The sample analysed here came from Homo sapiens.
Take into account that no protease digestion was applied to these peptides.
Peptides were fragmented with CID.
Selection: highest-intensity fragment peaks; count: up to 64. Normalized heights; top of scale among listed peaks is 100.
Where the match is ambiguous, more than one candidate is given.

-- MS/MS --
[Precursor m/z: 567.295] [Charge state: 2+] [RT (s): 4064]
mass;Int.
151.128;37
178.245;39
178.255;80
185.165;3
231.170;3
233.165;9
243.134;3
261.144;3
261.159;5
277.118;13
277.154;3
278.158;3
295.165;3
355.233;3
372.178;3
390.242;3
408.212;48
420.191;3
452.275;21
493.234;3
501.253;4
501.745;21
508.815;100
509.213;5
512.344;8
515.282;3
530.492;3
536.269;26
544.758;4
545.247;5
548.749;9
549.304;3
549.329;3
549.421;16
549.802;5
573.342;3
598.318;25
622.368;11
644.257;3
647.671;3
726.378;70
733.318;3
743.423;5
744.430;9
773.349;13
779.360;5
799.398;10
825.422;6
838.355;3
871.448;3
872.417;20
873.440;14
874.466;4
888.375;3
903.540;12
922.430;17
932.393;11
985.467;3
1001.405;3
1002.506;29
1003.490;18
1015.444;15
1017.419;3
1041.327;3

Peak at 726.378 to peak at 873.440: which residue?
The interval measures 147.062 and matches phenylalanine (F), residue mass 147.068.

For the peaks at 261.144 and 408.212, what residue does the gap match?
The peaks are 147.068 apart, matching phenylalanine (F) with residue mass 147.068.

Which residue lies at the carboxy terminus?
Leucine or isoleucine [L/I].

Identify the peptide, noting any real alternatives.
{"LLQNEQFEL": "99%"}

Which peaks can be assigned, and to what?
243.134: y2-18, 261.144: y2, 355.233: b3, 408.212: y3, 536.269: y4, 598.318: b5, 726.378: b6, 779.360: y6, 873.440: b7, 985.467: b8-17